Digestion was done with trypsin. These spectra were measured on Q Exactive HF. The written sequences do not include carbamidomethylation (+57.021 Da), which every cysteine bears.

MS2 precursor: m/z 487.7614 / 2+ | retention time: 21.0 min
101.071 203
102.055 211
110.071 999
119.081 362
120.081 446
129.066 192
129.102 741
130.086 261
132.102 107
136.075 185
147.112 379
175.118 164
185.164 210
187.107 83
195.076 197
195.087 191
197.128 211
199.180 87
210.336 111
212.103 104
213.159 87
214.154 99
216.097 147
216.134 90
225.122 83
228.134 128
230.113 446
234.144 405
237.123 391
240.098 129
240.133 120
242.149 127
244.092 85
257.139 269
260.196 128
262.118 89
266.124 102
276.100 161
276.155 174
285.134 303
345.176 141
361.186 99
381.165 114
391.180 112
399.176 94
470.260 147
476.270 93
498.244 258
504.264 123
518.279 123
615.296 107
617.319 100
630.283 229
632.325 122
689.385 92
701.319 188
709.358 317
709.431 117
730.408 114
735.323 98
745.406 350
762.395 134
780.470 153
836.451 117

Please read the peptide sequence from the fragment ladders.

For precursor m/z 487.7614 and charge 2+: neutral mass 973.508 Da.

y-ion ladder, read starting at the C-terminus, from H2O plus a proton (19.018):
y1 147.112: +128.094 = K
y2 276.155: +129.043 = E
y3 391.180: +115.025 = D
y4 504.264: +113.084 = L/I
y5 632.325: +128.061 = Q
y6 745.406: +113.081 = L/I
End of the y ladder to MH+: 229.11 = possibly Q + T

These singly charged ions give only part of the sequence: [gap 229.11]LQLDEK. Mass does not tell L from I, so L stands for either.

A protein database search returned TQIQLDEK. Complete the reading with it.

The gap of 229.11 is TQ, calculated 229.106.
Peptide mass: 973.508 Da (calculated).

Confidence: 0.99
Matched peaks:
147.112: y1
276.155: y2
391.180: y3
504.264: y4
632.325: y5
745.406: y6
230.113: b2
129.102: y1-H2O
130.086: y1-NH3
615.296: y5-NH3
212.103: b2-H2O
101.071: immonium Q
102.055: immonium E